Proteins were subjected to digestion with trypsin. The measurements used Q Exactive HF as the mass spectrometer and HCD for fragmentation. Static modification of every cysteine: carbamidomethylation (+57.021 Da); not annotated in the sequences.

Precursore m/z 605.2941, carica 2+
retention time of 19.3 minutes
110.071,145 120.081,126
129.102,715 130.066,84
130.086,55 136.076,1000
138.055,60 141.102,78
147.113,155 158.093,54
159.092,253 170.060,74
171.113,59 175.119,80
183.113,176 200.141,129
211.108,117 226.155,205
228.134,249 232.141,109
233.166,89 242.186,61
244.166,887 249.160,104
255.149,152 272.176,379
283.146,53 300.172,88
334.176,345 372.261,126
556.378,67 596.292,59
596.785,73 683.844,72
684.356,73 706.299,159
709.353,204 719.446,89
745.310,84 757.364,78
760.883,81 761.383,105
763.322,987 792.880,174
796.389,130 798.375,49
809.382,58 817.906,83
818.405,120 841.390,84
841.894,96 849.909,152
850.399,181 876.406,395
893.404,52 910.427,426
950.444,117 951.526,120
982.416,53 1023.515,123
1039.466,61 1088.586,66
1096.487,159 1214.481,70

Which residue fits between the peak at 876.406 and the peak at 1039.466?
The match is tyrosine (Y): gap 163.060, residue mass 163.063.

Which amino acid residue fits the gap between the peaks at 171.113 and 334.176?
Spacing 163.063 -> tyrosine (Y), residue mass 163.063.

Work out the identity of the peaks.
175.119 y1; 232.141 y2; 706.299 y6; 763.322 y7; 876.406 y8; 1039.466 y9; 1096.487 y10; 171.113 b2; 334.176 b3; 158.093 y1-NH3; 745.310 y7-H2O; 136.076 Imm-Y

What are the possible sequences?
#1 LGYLGTEEDGR 0.99
Probable second peptide in the scan: INAM(+15.99)YDHTMYALKPK (3+), giving 147.113 y1; 228.134 b2; 244.166 y2; 372.261 y3; 556.378 y5; 719.446 y6; 951.526 y8; 1088.586 y9